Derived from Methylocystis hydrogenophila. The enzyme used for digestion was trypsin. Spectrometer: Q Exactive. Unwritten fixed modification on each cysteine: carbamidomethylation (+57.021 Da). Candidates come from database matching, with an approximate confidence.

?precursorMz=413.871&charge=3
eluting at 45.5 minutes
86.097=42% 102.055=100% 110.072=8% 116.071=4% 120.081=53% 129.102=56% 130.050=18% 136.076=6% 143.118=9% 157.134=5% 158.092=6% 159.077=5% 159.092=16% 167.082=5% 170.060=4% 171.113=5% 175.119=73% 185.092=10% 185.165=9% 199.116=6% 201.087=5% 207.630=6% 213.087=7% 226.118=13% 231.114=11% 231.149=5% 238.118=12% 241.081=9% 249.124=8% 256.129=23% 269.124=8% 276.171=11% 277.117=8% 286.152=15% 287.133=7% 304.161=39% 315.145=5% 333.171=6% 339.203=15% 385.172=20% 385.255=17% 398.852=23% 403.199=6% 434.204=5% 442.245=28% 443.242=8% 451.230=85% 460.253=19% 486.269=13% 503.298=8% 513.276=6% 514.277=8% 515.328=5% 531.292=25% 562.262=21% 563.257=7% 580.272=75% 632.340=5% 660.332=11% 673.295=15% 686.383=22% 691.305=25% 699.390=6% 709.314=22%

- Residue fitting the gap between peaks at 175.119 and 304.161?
  The gap comes to 129.042. The residue that fits is glutamate (E), residue mass 129.043.

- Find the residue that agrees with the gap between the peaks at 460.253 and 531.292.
  The step is 71.039; alanine (A) has residue mass 71.037 and matches it.

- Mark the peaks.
  y1+	175.12
y2+	304.16
y3+	451.23
y3++	226.12
y4+	580.27
y5+	709.31
b2+	276.17
b4+	460.25
b5+	531.29
b6+	660.33
y1-NH3+	158.09
y2-H2O+	286.15
y2-NH3+	287.13
y4-H2O+	562.26
y5-H2O+	691.31
b4-H2O+	442.25
a5+	503.30
a6+	632.34
SA internal	159.08
PS-H2O internal	167.08
PS internal	185.09
AE internal	201.09
PSA-H2O internal	238.12
EF-CO internal	249.12
PSA internal	256.13
EF internal	277.12
PSAE internal	385.17
FPSA internal	403.20
imm. E	102.06
imm. F	120.08

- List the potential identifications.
  1) KFPSAEEFER (confidence 99%)

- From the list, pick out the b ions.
  b2, b4, b5 and b6.

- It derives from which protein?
  Ubiquinone/menaquinone biosynthesis C-methyltransferase UbiE (ubiE, A0ABX6EH67, Methylocystis rosea), residues 218 to 227.